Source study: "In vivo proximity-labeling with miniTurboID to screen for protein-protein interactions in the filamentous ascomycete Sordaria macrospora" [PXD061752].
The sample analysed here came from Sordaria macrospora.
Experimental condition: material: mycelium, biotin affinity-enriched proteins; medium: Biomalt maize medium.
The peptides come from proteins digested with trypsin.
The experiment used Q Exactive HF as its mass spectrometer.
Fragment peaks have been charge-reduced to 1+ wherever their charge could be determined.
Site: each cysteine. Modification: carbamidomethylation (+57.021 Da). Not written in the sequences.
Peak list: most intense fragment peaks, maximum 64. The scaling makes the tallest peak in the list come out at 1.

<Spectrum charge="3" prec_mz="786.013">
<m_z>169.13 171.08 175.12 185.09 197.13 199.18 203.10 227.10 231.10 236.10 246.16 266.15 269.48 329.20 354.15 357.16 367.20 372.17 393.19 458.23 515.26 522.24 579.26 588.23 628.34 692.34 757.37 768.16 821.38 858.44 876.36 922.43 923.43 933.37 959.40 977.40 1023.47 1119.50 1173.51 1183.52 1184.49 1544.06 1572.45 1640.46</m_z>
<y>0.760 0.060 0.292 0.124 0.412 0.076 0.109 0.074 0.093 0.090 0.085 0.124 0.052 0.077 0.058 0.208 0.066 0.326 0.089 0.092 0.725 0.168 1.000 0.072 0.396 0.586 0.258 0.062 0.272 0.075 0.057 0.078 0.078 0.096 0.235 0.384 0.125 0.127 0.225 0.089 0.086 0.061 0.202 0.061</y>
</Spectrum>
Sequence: FSHPEDYTPVCTTELGEM(+15.99)AR
Match confidence: 99%
Molecular formula: C100H150N26O36S2; Calculated monoisotopic mass: 2355.0147 Da; Explained intensity: 84%; Neutral mass: 2355.017 Da; Peptide ends: one end was not made by the enzyme; Order taken from the database: F1-H3, P4-Y7, P9-V10
Explained peaks: 169.13: internal PV-CO, 175.12: y1+, 185.09: internal TT-H2O, 197.13: internal PV, 203.10: internal TT, 227.10: internal PE, 231.10: internal TE, 246.16: y2+, 329.20: y3-CH4SO+, 354.15: b3-H2O+, 357.16: internal PVC, 372.17: b3+, 393.19: y3+, 458.23: y4-CH4SO+, 515.26: y5-CH4SO+, 522.24: y4+, 579.26: y5+, 628.34: y6-CH4SO+, 692.34: y6+, 821.38: y7+, 876.36: b7+, 922.43: y8+, 923.43: y8+ isotope, 959.40: b8-H2O+, 977.40: b8+, 1023.47: y9+, 1119.50: y10-CH4SO+, 1173.51: b10+, 1183.52: y10+